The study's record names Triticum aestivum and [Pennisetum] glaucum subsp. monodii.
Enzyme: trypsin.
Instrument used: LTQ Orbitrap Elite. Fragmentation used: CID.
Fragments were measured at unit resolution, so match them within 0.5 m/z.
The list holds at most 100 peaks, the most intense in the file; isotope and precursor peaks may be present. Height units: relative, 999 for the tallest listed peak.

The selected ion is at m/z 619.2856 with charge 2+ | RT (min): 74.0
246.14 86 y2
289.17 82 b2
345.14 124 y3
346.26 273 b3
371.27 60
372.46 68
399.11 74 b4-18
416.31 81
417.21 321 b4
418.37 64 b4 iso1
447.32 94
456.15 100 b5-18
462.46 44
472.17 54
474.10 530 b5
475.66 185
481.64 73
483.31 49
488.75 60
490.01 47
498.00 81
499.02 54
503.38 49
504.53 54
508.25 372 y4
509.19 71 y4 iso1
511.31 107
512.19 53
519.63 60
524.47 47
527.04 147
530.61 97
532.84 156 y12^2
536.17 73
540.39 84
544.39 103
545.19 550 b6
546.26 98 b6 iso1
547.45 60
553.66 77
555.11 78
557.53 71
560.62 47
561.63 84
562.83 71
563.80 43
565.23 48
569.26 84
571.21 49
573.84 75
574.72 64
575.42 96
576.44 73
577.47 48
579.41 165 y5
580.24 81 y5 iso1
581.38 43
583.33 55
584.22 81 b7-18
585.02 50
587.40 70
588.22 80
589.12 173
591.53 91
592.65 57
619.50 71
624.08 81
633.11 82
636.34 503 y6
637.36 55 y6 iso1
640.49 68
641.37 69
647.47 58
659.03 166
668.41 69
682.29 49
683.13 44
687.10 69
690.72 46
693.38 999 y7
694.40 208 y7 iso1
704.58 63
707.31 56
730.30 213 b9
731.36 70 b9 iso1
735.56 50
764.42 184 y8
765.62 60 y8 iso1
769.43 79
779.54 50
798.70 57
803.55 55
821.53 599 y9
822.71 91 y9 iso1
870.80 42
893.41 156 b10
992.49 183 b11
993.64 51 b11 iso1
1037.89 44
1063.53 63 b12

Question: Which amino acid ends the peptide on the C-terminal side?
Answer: Arginine (R).

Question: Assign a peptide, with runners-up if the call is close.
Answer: (ac)-MDGAGAGGAYVAR
Chance of being right: 99%
Competing matches: none found

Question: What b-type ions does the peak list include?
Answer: b2, b3, b4, b5, b6, b9, b10, b11 and b12.

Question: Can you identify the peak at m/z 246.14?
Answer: m/z 246.14 is due to y2, that is, the last 2 residues (AR), charge 1+.